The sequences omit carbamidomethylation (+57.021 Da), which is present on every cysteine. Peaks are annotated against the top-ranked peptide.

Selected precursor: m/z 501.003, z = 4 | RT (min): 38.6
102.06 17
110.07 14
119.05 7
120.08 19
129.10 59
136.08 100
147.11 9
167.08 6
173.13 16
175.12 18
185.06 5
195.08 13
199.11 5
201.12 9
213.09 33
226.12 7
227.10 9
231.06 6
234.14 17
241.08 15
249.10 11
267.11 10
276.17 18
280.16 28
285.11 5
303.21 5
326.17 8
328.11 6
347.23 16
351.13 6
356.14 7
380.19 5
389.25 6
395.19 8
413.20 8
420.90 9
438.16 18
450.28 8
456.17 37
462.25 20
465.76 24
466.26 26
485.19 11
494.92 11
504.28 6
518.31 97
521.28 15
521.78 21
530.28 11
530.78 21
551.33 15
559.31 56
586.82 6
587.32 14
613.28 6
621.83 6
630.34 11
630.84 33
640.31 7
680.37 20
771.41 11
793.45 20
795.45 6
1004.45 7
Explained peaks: immonium E = 102.06, immonium F = 120.08, y1-H2O = 129.10, immonium Y = 136.08, y1 = 147.11, y2 = 234.14, b2 = 276.17, y5²⁺ = 280.16, int PDL = 326.17, y3 = 347.23, int PEE = 356.14, b3 = 389.25, int PDLS = 413.20, y4 = 462.25, int PEEE = 485.19, b4 = 504.28, y5 = 559.31, b10²⁺ = 640.31
Peptide candidates:
1. FKLN[Deamidated]YKPEEEYPDLSK	0.98
Molecular formula: C93H137N19O30
Monoisotopic mass: 1999.9779 Da
Intensity explained: 38%
Bond coverage: 9 of 15
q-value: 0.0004
From protein: Creatine kinase M-type (CKM, P06732)
Species: Homo sapiens

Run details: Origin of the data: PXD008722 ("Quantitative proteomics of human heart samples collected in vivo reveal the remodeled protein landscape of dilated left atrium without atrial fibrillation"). This sample is of Homo sapiens origin. Recorded for this sample: material: right atrium biopsy; clinical group: mitral valve regurgitation; fraction: 9. The digest was prepared with trypsin. Acquisition details: instrument Q Exactive, fragmentation HCD.